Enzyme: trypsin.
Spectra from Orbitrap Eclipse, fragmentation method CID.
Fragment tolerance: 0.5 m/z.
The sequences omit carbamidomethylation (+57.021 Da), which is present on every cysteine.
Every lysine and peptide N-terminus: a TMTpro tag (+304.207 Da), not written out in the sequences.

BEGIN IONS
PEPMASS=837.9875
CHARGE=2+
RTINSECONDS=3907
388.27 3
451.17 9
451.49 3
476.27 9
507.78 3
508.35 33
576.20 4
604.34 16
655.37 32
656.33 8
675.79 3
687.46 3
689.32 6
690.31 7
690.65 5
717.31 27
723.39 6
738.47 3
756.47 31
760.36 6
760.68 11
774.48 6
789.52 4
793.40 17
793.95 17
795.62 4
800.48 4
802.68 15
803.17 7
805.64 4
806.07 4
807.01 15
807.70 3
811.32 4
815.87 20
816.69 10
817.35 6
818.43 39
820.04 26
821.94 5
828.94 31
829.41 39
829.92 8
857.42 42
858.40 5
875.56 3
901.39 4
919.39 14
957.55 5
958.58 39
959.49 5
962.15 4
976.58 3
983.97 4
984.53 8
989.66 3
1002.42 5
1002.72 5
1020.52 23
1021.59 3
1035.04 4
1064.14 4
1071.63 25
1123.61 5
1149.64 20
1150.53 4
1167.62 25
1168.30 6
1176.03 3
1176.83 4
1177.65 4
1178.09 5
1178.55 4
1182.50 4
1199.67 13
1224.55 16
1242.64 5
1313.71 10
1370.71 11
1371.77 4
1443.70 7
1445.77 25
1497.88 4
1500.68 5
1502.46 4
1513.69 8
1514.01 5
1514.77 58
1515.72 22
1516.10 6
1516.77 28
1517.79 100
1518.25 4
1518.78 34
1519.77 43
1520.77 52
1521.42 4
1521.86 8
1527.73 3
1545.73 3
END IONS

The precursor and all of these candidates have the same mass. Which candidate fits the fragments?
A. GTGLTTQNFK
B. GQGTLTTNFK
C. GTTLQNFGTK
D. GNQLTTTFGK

GNQLTTTFGK, choice D. How many b and y ions match? 3 for A, 3 for B, 7 for C and 17 for D.

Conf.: 0.99
Peak labels:
ion	m/z
y1	451.17
y2	508.35
y3	655.37
y4	756.47
y5	857.42
y6	958.58
y7	1071.63
y8	1199.67
y9	1313.71
b2	476.27
b3	604.34
b4	717.31
b5	818.43
b6	919.39
b7	1020.52
b8	1167.62
b9	1224.55
y4-H2O	738.47
b5-H2O	800.48
b6-H2O	901.39
b8-H2O	1149.64
a4	689.32
precursor-H2O²⁺	828.94
y3+i	656.33
y5+i	858.40
y6+i	959.49
b7+i	1021.59